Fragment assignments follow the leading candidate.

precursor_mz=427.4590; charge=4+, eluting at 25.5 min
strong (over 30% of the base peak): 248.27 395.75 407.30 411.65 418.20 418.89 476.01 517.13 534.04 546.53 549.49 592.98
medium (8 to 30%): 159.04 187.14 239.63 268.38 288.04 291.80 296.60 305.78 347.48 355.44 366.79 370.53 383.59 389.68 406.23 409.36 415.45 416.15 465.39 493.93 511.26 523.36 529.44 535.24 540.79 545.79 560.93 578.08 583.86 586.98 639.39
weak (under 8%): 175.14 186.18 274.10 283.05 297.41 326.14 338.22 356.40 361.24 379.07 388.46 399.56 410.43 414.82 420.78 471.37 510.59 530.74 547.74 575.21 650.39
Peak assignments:
b2	159.04
b6++	305.78
y9+++	366.79
b7++	379.07
y3	388.46
y10+++	395.75
b4-H2O	406.23
y7++	418.20
y8++	476.01
b9++	493.93
y13+++	517.13
b5	523.36
b10++	529.44
y9++	549.49
b11++	586.98
y10++	592.98
y5	650.39
Likeliest peptide: SAHQVSM[+15.9949]DNADFLKK
Confidence: very high
Mods: oxidation on M7 | Chemical formula: C72H115N21O25S | Monoisotopic mass: 1705.8094 Da | Precursor neutral mass: 1705.807 Da

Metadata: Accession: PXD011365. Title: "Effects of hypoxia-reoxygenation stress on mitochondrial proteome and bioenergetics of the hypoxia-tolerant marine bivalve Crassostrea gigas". The sample was taken from Magallana gigas. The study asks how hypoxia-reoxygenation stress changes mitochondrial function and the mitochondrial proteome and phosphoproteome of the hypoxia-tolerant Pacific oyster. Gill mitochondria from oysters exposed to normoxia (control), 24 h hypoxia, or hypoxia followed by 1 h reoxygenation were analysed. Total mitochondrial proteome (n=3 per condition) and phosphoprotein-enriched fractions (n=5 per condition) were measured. Recorded for this sample: material: gill mitochondria. Digestion protease: trypsin. Fragmentation = CID. Fragment masses are of low resolution, good to about 0.5 m/z.